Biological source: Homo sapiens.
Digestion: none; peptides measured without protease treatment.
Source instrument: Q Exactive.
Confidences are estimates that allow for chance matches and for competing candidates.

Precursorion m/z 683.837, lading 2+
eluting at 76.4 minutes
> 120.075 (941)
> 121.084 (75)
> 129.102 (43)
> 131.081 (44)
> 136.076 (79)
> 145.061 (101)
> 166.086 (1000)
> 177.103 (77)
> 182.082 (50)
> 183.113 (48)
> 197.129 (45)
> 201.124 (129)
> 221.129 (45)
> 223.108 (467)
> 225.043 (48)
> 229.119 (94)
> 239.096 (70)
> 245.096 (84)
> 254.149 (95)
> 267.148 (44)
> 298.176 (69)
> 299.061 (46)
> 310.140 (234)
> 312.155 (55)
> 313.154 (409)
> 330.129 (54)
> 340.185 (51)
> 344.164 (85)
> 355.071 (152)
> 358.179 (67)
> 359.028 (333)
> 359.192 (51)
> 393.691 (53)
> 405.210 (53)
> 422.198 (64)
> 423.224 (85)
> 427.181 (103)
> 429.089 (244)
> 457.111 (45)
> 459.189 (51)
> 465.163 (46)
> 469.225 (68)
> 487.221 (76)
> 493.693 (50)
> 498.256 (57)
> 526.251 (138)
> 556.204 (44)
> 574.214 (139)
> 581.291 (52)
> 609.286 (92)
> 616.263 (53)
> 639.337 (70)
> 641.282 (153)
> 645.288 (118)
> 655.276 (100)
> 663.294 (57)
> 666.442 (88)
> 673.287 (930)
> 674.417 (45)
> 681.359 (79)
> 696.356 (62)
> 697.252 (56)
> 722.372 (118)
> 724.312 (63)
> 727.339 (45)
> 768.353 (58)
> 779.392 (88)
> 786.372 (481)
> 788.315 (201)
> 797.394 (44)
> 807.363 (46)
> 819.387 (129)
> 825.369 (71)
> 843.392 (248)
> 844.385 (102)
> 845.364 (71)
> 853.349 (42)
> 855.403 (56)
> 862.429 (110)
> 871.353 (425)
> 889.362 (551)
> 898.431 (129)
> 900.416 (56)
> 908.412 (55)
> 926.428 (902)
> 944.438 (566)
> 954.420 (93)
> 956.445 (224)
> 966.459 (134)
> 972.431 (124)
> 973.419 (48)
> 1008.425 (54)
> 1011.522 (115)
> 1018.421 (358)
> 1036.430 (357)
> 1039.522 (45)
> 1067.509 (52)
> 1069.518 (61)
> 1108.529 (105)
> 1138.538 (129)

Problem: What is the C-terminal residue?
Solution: Phenylalanine (F)

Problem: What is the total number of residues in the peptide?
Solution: It contains 13 residues.

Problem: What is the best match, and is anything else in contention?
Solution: M(ox)PVDDVIGTLSGF [99%]

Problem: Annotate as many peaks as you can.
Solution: 166.086 -> y1+, 223.108 -> y2+, 245.096 -> b2+, 310.140 -> y3+, 312.155 -> int(PVD), 330.129 -> int(VDD), 344.164 -> b3+, 359.192 -> int(GTLS), 405.210 -> y4-H2O+, 423.224 -> y4+, 427.181 -> int(PVDD), 459.189 -> b4+, 526.251 -> int(PVDDV), 556.204 -> b5-H2O+, 574.214 -> b5+, 581.291 -> y6+, 609.286 -> b6-CH4SO+, 639.337 -> int(PVDDVI), 645.288 -> a6+, 655.276 -> b6-H2O+, 673.287 -> b6+, 722.372 -> b7-CH4SO+, 779.392 -> b8-CH4SO+, 786.372 -> b7+, 843.392 -> b8+, 926.428 -> b9-H2O+, 944.438 -> b9+, 1039.522 -> b10-H2O+

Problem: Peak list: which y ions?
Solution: y1, y2, y3, y4 and y6.

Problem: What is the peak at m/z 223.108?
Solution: The ion y2+ accounts for m/z 223.108: the last 2 residues (GF), charge 1+.

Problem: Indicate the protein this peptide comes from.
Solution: Magnesium transporter NIPA2 (NIPA2, Q8N8Q9), residues 274 to 286.